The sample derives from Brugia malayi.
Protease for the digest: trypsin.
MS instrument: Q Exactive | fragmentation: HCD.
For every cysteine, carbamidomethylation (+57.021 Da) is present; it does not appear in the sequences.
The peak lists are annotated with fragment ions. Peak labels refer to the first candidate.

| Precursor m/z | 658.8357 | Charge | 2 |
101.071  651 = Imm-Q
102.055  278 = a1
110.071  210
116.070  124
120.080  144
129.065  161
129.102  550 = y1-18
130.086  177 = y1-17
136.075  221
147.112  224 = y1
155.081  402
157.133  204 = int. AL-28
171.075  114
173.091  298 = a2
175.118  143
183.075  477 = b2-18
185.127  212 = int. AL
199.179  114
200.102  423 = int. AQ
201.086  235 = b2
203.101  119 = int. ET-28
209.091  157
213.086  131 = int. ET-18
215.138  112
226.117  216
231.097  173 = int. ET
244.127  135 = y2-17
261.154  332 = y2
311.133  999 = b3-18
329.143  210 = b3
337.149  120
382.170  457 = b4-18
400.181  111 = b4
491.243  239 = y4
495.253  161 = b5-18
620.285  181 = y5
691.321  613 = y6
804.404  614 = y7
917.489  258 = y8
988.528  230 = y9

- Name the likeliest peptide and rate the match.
  1. EAQALLAETENK | very strong, 99%

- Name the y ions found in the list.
  y1, y2, y4, y5, y6, y7, y8 and y9.